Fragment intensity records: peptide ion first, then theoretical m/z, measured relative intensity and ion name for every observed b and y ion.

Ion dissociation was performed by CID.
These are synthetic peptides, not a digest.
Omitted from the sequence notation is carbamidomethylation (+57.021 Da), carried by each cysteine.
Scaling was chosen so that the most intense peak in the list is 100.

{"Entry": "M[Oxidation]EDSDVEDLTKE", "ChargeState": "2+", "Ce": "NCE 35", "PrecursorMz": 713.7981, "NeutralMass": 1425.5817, "ms2": {"276.155": [27.00, "y2"], "277.085": [18.99, "b2"], "367.682": [6.00, "y6^2"], "377.203": [31.01, "y3"], "392.112": [15.00, "b3"], "417.216": [3.00, "y7^2"], "474.730": [1.00, "y8^2"], "479.144": [12.00, "b4"], "490.287": [27.00, "y4"], "518.246": [3.00, "y9^2"], "575.759": [21.00, "y10^2"], "594.171": [20.00, "b5"], "605.314": [56.98, "y5"], "640.272": [91.02, "b11^2"], "693.240": [33.01, "b6"], "734.357": [58.98, "y6"], "822.282": [27.00, "b7"], "833.425": [38.99, "y7"], "937.309": [31.01, "b8"], "948.452": [29.00, "y8"], "1035.484": [38.99, "y9"], "1050.393": [39.99, "b9"], "1150.511": [71.00, "y10"], "1151.441": [100.00, "b10"], "1279.536": [11.00, "b11"]}}

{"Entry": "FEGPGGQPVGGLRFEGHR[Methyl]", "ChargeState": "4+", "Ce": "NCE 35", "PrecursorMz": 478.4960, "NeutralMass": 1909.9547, "ms2": {"277.118": [4.00, "b2"], "334.140": [1.00, "b3"], "348.190": [3.00, "y9^3"], "413.563": [100.00, "y11^3"], "431.193": [2.00, "b4"], "464.759": [2.00, "y7^2"], "488.214": [3.00, "b5"], "493.270": [5.00, "y8^2"], "521.781": [33.01, "y9^2"], "526.615": [1.00, "y15^3"], "545.235": [4.00, "b6"], "545.622": [18.99, "y16^3"], "571.315": [5.00, "y10^2"], "619.841": [43.99, "y11^2"], "673.294": [18.01, "b7"]}}

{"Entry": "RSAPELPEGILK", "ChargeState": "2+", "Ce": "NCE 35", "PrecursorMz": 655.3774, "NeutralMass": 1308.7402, "ms2": {"244.140": [2.00, "b2"], "260.197": [23.00, "y2"], "315.178": [4.00, "b3"], "373.281": [3.00, "y3"], "376.208": [1.00, "b7^2"], "412.230": [3.00, "b4"], "430.302": [37.01, "y4"], "440.730": [3.00, "b8^2"], "469.241": [22.00, "b9^2"], "498.292": [2.00, "y9^2"], "525.783": [12.00, "b10^2"], "541.273": [93.99, "b5"], "559.345": [4.00, "y5"], "577.327": [2.00, "y11^2"], "582.325": [4.00, "b11^2"], "751.410": [5.00, "b7"], "769.482": [22.00, "y7"], "880.452": [52.00, "b8"], "937.474": [56.01, "b9"], "995.577": [8.00, "y9"], "1050.558": [100.00, "b10"], "1066.614": [4.00, "y10"], "1153.646": [8.00, "y11"], "1163.642": [56.01, "b11"]}}

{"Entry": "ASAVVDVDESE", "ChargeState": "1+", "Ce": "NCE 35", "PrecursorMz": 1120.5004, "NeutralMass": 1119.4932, "ms2": {"364.135": [1.00, "y3"], "428.250": [14.00, "b5"], "479.162": [2.00, "y4"], "543.277": [26.00, "b6"], "578.230": [10.00, "y5"], "642.346": [56.01, "b7"], "693.257": [28.00, "y6"], "757.373": [37.99, "b8"], "792.326": [32.01, "y7"], "886.415": [81.01, "b9"], "891.394": [13.00, "y8"], "962.431": [7.00, "y9"], "973.447": [100.00, "b10"]}}

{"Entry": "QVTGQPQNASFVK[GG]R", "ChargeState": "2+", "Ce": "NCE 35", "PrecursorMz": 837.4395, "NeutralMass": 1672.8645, "ms2": {"386.203": [5.00, "b4"], "417.257": [10.00, "y2"], "514.262": [8.00, "b5"], "516.325": [9.00, "y3"], "580.812": [35.01, "y9^2"], "644.841": [2.00, "y10^2"], "663.394": [9.00, "y4"], "673.352": [5.00, "y11^2"], "723.876": [33.01, "y12^2"], "739.373": [2.00, "b7"], "750.426": [21.00, "y5"], "773.410": [7.00, "y13^2"], "821.463": [13.00, "y6"], "924.453": [2.00, "b9"], "935.506": [11.00, "y7"], "1063.564": [3.00, "y8"], "1158.554": [2.00, "b11"], "1160.617": [100.00, "y9"], "1257.622": [3.00, "b12"], "1288.676": [1.00, "y10"], "1345.697": [6.00, "y11"], "1446.745": [2.00, "y12"], "1499.760": [3.00, "b13"]}}

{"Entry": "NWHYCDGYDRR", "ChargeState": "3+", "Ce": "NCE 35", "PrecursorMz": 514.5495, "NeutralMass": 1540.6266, "ms2": {"166.114": [17.00, "y2^2"], "175.119": [4.00, "y1"], "223.627": [1.00, "y3^2"], "301.130": [8.00, "b2"], "331.220": [6.00, "y2"], "333.670": [60.99, "y5^2"], "438.188": [7.00, "b3"], "471.198": [11.00, "y7^2"], "552.730": [39.99, "y8^2"], "601.252": [3.00, "b4"], "606.214": [2.00, "b9^2"], "621.259": [100.00, "y9^2"], "666.332": [3.00, "y5"], "684.265": [4.00, "b10^2"], "714.299": [4.00, "y10^2"], "876.309": [14.00, "b6"], "1211.421": [5.00, "b9"]}}

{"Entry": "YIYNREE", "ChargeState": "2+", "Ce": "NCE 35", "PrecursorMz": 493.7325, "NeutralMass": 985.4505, "ms2": {"277.155": [28.00, "b2"], "355.685": [3.00, "b5^2"], "412.201": [2.00, "y6^2"], "420.206": [3.00, "b6^2"], "433.204": [2.00, "y3"], "440.218": [5.00, "b3"], "547.247": [8.00, "y4"], "710.362": [100.00, "b5"], "823.394": [2.00, "y6"], "839.405": [4.00, "b6"]}}

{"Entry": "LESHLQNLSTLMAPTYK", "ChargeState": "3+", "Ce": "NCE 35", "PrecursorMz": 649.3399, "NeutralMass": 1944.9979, "ms2": {"411.224": [2.22, "y3"], "412.223": [8.89, "y7^2"], "462.747": [8.89, "y8^2"], "468.251": [22.22, "b8^2"], "506.263": [4.44, "y9^2"], "508.277": [55.57, "y4"], "511.767": [20.00, "b9^2"], "562.291": [13.33, "b10^2"], "562.805": [15.55, "y10^2"], "579.314": [60.01, "y5"], "580.309": [20.00, "b5"], "618.833": [35.55, "b11^2"], "619.826": [37.77, "y11^2"], "684.353": [39.99, "b12^2"], "708.367": [2.22, "b6"], "710.354": [100.00, "y6"], "719.872": [51.12, "b13^2"], "822.410": [4.44, "b7"], "823.438": [24.44, "y7"], "852.443": [2.22, "y15^2"], "900.453": [4.44, "b16^2"], "924.486": [20.00, "y8"], "935.495": [6.67, "b8"], "1011.518": [15.55, "y9"], "1022.527": [6.67, "b9"], "1123.574": [4.44, "b10"], "1124.602": [4.44, "y10"]}}

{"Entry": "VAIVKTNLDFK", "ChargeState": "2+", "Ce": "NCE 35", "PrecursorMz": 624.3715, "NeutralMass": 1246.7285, "ms2": {"284.197": [18.01, "b3"], "294.181": [64.01, "y2"], "383.265": [12.00, "b4"], "409.208": [5.00, "y3"], "433.243": [6.00, "y7^2"], "477.785": [2.00, "b9^2"], "482.777": [11.00, "y8^2"], "511.360": [62.99, "b5"], "522.292": [4.00, "y4"], "539.319": [56.98, "y9^2"], "551.319": [3.00, "b10^2"], "574.837": [18.99, "y10^2"], "612.408": [6.00, "b6"], "636.335": [7.00, "y5"], "726.451": [1.00, "b7"], "737.383": [50.00, "y6"], "839.535": [8.00, "b8"], "865.478": [54.98, "y7"], "954.562": [100.00, "b9"], "964.546": [38.99, "y8"], "1077.630": [8.00, "y9"], "1101.630": [11.00, "b10"]}}

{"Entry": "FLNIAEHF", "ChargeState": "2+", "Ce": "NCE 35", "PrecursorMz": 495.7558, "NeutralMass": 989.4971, "ms2": {"166.086": [5.00, "y1"], "261.160": [22.00, "b2"], "303.145": [5.00, "y2"], "365.680": [2.00, "y6^2"], "375.203": [15.00, "b3"], "413.216": [100.00, "b7^2"], "422.222": [3.00, "y7^2"], "432.188": [7.00, "y3"], "488.287": [3.00, "b4"], "503.225": [25.00, "y4"], "559.324": [4.00, "b5"], "616.309": [12.00, "y5"], "688.366": [1.00, "b6"], "730.352": [66.99, "y6"], "825.425": [5.00, "b7"], "843.436": [2.00, "y7"]}}

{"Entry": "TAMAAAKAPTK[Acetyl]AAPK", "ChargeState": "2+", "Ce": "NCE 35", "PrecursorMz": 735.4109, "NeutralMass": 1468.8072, "ms2": {"244.166": [12.00, "y2"], "304.133": [4.00, "b3"], "315.203": [7.00, "y3"], "323.173": [1.00, "b7^2"], "375.170": [5.00, "b4"], "386.240": [7.00, "y4"], "413.245": [1.00, "y8^2"], "446.207": [9.00, "b5"], "477.293": [2.00, "y9^2"], "512.811": [5.00, "y10^2"], "517.244": [18.99, "b6"], "542.795": [1.00, "b11^2"], "548.330": [5.00, "y11^2"], "556.345": [3.00, "y5"], "578.313": [4.00, "b12^2"], "583.848": [9.00, "y12^2"], "613.832": [3.00, "b13^2"], "645.339": [7.00, "b7"], "649.368": [20.00, "y13^2"], "657.393": [2.00, "y6"], "684.887": [2.00, "y14^2"], "716.376": [37.99, "b8"], "754.446": [77.00, "y7"], "825.483": [100.00, "y8"], "914.476": [1.00, "b10"], "953.578": [52.00, "y9"], "1024.615": [38.99, "y10"], "1084.582": [5.00, "b11"], "1095.652": [18.01, "y11"], "1155.619": [9.00, "b12"], "1166.689": [7.00, "y12"], "1226.656": [39.99, "b13"], "1297.730": [2.00, "y13"], "1323.709": [2.00, "b14"]}}

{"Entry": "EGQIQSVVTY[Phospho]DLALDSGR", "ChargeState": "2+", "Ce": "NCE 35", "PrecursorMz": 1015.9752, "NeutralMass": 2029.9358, "ms2": {"315.130": [2.00, "b3"], "319.172": [9.00, "y3"], "428.214": [3.00, "b4"], "434.199": [18.99, "y4"], "547.283": [20.00, "y5"], "556.273": [4.00, "b5"], "618.321": [23.00, "y6"], "643.305": [2.00, "b6"], "731.405": [9.00, "y7"], "738.343": [2.00, "y13^2"], "742.373": [9.00, "b7"], "802.372": [5.00, "y14^2"], "841.441": [7.00, "b8"], "846.432": [25.00, "y8"], "858.914": [4.00, "y15^2"], "922.943": [3.00, "y16^2"], "942.489": [4.00, "b9"], "951.454": [9.00, "y17^2"], "1089.461": [16.00, "y9"], "1185.519": [4.00, "b10"], "1190.509": [58.98, "y10"], "1289.577": [100.00, "y11"], "1300.546": [5.00, "b11"], "1388.646": [15.00, "y12"], "1413.630": [6.00, "b12"], "1475.678": [37.99, "y13"], "1484.667": [11.00, "b13"], "1597.751": [9.00, "b14"], "1603.736": [2.00, "y14"], "1712.778": [4.00, "b15"], "1716.820": [2.00, "y15"], "1856.831": [1.00, "b17"]}}